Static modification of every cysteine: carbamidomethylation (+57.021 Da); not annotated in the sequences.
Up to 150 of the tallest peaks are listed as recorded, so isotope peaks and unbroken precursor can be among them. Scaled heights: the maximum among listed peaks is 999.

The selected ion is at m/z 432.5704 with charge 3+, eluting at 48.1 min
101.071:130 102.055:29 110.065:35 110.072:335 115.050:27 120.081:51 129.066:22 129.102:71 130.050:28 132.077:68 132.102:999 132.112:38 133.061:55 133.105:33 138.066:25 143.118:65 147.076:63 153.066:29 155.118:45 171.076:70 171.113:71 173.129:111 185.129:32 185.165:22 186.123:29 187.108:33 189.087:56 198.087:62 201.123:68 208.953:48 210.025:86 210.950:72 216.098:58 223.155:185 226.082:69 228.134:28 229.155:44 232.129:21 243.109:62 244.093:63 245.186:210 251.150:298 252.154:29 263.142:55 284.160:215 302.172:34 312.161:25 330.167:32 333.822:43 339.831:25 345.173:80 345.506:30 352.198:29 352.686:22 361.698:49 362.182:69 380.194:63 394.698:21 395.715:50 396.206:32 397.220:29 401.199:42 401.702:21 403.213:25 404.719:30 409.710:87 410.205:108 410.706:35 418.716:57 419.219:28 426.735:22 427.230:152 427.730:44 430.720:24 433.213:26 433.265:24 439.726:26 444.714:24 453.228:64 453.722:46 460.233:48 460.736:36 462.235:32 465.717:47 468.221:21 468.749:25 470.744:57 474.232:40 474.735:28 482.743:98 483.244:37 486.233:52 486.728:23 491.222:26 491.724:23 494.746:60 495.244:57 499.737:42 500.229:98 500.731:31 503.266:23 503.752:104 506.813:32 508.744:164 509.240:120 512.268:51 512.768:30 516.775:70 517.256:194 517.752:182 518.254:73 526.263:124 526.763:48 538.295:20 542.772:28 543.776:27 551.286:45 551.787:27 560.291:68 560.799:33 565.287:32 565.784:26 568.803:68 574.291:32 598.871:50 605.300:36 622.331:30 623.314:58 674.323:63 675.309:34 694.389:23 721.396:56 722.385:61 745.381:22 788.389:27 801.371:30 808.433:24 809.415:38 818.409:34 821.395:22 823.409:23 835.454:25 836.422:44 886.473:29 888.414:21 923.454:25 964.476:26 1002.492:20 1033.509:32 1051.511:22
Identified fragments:
y1 132.102
y2 245.186
b2 251.150
b3 380.194
b5 623.314
b5(2+) 312.161
b6 722.385
b6(2+) 361.698
b7 836.422
b7(2+) 418.716
b8 964.476
b8(2+) 482.743
b9 1051.511
b9(2+) 526.263
b3-H2O 362.182
b5-H2O 605.300
b6-H2O(2+) 352.686
b7-H2O 818.409
b7-H2O(2+) 409.710
b7-NH3(2+) 410.205
b8-NH3(2+) 474.232
b9-H2O 1033.509
b9-H2O(2+) 517.256
b10-NH3(2+) 574.291
a2 223.155
a3 352.198
a6 694.389
a7 808.433
SL-CO internal 173.129
QS-H2O internal 198.087
SL internal 201.123
QS internal 216.098
NQ internal 243.109
Imm-Q 101.071
Imm-E 102.055
Imm-H 110.072
y1 iso1 133.105
b2 iso1 252.154
b7-NH3(2+) iso1 410.706
b7(2+) iso1 419.219
b8-NH3(2+) iso1 474.735
b8(2+) iso1 483.244
b9(2+) iso1 526.763
Peptide matches:
  HLEKN[Deamidated]VNQSLL (prob. 90%)
  HLEKNVN[Deamidated]QSLL (prob. 5%)
Chemical formula: C56H94N16O19
Theoretical neutral mass: 1294.6881 Da
Error: +1.0 ppm
Explained intensity: 45%
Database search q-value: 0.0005
Measured neutral mass: 1294.689 Da

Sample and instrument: The sample was prepared from Homo sapiens. Experimental condition: material: prefrontal cortex, sarkosyl-insoluble filament extract; clinical group: FTLD-TDP type C; extract: sarkosyl-insoluble, chymotrypsin digest; fraction: 1. The digest was prepared with chymotrypsin. For these measurements the instrument was Q Exactive Plus and fragmentation was done by HCD.